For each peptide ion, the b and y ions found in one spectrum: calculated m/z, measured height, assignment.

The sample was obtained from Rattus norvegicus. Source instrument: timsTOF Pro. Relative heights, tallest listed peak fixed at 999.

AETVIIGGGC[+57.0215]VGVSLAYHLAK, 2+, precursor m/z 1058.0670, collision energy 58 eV
  218.1499: 521 [y2]
  302.1347: 793 [b3]
  331.2340: 668 [y3]
  401.2031: 999 [b4]
  468.2929: 551 [y4]
  514.2872: 632 [b5]
  627.3712: 455 [b6]
  631.3562: 169 [y5]
  684.3926: 463 [b7]
  702.3933: 411 [y6]
  798.4356: 426 [b9]
  815.4774: 147 [y7]
  902.5094: 353 [y8]
  958.4662: 360 [b10]
  1001.5778: 448 [y9]
  1058.5994: 448 [y10]
  1157.6677: 184 [y11]
  1431.7413: 360 [y14]
  1488.7628: 287 [y15]

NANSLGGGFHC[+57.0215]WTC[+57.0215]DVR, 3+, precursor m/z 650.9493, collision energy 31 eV
  274.1874: 181 [y2]
  300.1302: 160 [b3]
  387.1623: 47 [b4]
  389.2143: 24 [y3]
  418.6896: 41 [y6++]
  478.2227: 94 [b10++]
  498.7049: 36 [y7++]
  500.2463: 61 [b5]
  549.2449: 99 [y4]
  557.2678: 34 [b6]
  558.2380: 73 [b11++]
  567.2344: 56 [y8++]
  614.2892: 50 [b7]
  640.7686: 135 [y9++]
  650.2927: 98 [y5]
  651.2776: 115 [b12++]
  669.2794: 66 [y10++]
  697.7900: 195 [y11++]
  726.3008: 999 [y12++]
  782.8428: 382 [y13++]
  818.3792: 33 [b9]
  826.3588: 248 [y14++]
  836.3719: 103 [y6]
  839.3303: 21 [b15++]
  883.3803: 598 [y15++]
  888.8645: 62 [b16++]
  918.8989: 81 [y16++]
  955.4380: 29 [b10]
  996.4026: 106 [y7]
  1115.4688: 27 [b11]
  1133.4615: 73 [y8]
  1280.5299: 30 [y9]
  1301.5480: 7 [b12]
  1337.5514: 16 [y10]
  1451.5944: 49 [y12]
  1564.6783: 5 [y13]

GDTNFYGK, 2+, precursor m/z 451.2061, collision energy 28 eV
  204.1343: 152 [y2]
  367.1976: 999 [y3]
  388.1463: 22 [b4]
  514.2660: 823 [y4]
  535.2147: 137 [b5]
  628.3090: 681 [y5]
  698.2780: 91 [b6]
  729.3566: 477 [y6]
  844.3835: 111 [y7]

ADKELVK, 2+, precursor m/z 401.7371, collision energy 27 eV
  246.1812: 349 [y2]
  315.1663: 404 [b3]
  359.2653: 279 [y3]
  444.2089: 543 [b4]
  488.3079: 637 [y4]
  557.2930: 674 [b5]
  616.4028: 999 [y5]
  656.3614: 265 [b6]
  731.4298: 716 [y6]

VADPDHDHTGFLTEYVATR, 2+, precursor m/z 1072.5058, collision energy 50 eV
  347.2037: 999 [y3]
  609.3355: 629 [y5]
  635.2784: 407 [b6]
  887.3642: 453 [b8]
  1045.4333: 213 [b10]
  1394.7063: 120 [y12]

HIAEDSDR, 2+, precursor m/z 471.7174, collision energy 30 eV
  251.1503: 189 [b2]
  290.1459: 27 [y2]
  322.1874: 99 [b3]
  377.1779: 421 [y3]
  451.2299: 22 [b4]
  492.2049: 110 [y4]
  566.2569: 84 [b5]
  621.2474: 265 [y5]
  653.2889: 22 [b6]
  692.2845: 999 [y6]
  768.3159: 67 [b7]
  805.3687: 998 [y7]

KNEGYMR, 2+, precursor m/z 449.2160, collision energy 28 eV
  469.2228: 170 [y3]
  526.2442: 193 [y4]
  592.2725: 221 [b5]
  655.2868: 283 [y5]
  723.3130: 147 [b6]
  769.3298: 999 [y6]

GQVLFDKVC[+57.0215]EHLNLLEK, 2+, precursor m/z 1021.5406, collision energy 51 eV
  276.1554: 981 [y2]
  389.2395: 672 [y3]
  502.3235: 890 [y4]
  545.3082: 654 [b5]
  660.3351: 781 [b6]
  729.4505: 999 [y6]
  788.4301: 400 [b7]
  887.4985: 654 [b8]
  1155.5826: 400 [y9]
  1254.6511: 563 [y10]

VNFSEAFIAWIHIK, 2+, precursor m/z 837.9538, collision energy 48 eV
  397.2558: 999 [y3]
  448.2191: 987 [b4]
  510.3398: 941 [y4]
  577.2617: 407 [b5]
  648.2988: 349 [b6]
  696.4191: 755 [y5]
  767.4563: 523 [y6]
  880.5403: 418 [y7]
  1027.6088: 871 [y8]
  1098.6459: 256 [y9]
  1227.6885: 279 [y10]

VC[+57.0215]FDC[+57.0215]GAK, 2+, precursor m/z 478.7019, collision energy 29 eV
  260.1064: 956 [b2]
  275.1714: 999 [y3]
  435.2020: 589 [y4]
  550.2290: 248 [y5]
  697.2974: 845 [y6]
  857.3281: 359 [y7]

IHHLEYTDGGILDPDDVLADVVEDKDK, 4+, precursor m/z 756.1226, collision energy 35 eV
  388.2092: 733 [b3]
  505.2405: 559 [b8++]
  562.2620: 798 [b10++]
  630.3358: 431 [b5]
  634.3043: 183 [y5]
  732.8595: 999 [b13++]
  733.3727: 798 [y6]
  779.3857: 550 [y14++]
  836.8992: 504 [y15++]
  893.4413: 623 [y16++]
  894.4468: 907 [b7]
  978.4940: 449 [y18++]
  1007.0048: 385 [y19++]
  1018.5051: 394 [y9]
  1064.5182: 605 [y20++]
  1066.4952: 578 [b9]
  1123.5167: 578 [b10]
  1131.5892: 284 [y10]
  1236.6007: 495 [b11]